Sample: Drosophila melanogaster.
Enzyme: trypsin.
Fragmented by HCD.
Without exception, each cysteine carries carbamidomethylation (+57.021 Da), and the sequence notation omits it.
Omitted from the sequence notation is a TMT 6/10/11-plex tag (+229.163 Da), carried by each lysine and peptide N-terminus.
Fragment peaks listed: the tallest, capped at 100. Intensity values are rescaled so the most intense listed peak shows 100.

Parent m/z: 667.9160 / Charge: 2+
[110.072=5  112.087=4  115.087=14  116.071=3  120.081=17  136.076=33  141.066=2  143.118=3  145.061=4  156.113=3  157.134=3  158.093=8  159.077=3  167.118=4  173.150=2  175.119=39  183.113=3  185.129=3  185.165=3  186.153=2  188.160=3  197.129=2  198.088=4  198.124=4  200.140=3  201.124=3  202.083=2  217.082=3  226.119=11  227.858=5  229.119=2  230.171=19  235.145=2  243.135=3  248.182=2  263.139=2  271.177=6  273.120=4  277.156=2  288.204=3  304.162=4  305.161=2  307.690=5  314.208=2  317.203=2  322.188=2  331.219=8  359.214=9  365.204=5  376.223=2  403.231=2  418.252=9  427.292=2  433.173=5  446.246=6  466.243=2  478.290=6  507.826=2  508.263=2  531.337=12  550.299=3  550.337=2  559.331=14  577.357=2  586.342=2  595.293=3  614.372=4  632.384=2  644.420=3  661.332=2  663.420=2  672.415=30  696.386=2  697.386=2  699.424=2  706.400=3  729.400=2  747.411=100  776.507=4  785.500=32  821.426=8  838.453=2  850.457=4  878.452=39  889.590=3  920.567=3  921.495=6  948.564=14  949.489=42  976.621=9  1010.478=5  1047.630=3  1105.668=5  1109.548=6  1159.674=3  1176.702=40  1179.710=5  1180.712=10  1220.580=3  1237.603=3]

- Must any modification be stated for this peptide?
  No modification to report.

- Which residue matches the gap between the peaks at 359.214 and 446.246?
  They sit 87.032 apart, and that matches serine (S) (residue mass 87.032).

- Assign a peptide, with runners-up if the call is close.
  {"ESLLLYVLR": "99%"}

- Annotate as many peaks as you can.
  - 175.119: y1
- 288.204: y2
- 550.337: y4
- 663.420: y5
- 776.507: y6
- 889.590: y7
- 976.621: y8
- 359.214: b1
- 446.246: b2
- 559.331: b3
- 672.415: b4
- 785.500: b5
- 948.564: b6
- 1047.630: b7
- 158.093: y1-NH3
- 271.177: y2-NH3
- 331.219: a1
- 418.252: a2
- 531.337: a3
- 644.420: a4
- 920.567: a6
- 314.208: internal SLL
- 376.223: internal LYV
- 427.292: internal SLLL
- 112.087: imm. R-NH3
- 136.076: imm. Y
- 230.171: whole tag